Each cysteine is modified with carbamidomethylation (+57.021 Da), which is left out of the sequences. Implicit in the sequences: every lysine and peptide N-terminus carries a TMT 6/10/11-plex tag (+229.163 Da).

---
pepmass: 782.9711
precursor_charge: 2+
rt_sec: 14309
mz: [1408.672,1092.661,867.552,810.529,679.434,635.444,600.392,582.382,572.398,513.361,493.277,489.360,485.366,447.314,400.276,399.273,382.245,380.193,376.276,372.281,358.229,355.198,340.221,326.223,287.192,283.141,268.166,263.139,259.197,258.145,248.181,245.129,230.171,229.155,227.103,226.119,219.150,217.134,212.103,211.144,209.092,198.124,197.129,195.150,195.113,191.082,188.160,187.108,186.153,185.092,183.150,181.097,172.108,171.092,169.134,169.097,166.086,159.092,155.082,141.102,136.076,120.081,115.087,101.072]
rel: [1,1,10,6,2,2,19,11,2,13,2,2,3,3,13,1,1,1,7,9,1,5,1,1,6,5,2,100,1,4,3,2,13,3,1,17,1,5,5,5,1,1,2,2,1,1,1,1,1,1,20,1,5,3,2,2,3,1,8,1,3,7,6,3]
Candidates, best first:
- GLLSPLGPQPLPF [99%]
Taxon: Emiliania huxleyi; Peptide ends: one end was not made by the enzyme
Marked peaks: 101.072 immonium Q, 120.081 immonium F, 155.082 int(GP), 166.086 y1, 183.150 int(PL-CO), 185.092 int(SP), 198.124 int(PQ-CO), 211.144 int(PL), 226.119 int(PQ), 230.171 tag ion, 245.129 y2-H2O, 259.197 a1, 263.139 y2, 268.166 int(PLG), 283.141 int(GPQ), 287.192 b1, 355.198 int(SPLG), 372.281 a2, 380.193 int(GPQP), 400.276 b2, 485.366 a3, 493.277 int(PLGPQ), 513.361 b3, 572.398 a4, 582.382 b4-H2O, 600.392 b4, 679.434 b5-H2O, 810.529 b6, 867.552 b7, 1092.661 b9

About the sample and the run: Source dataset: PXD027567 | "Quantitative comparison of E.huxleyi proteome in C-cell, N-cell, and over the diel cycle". Sample: Emiliania huxleyi. Digested with trypsin. Data were collected with HCD fragmentation on Q Exactive HF.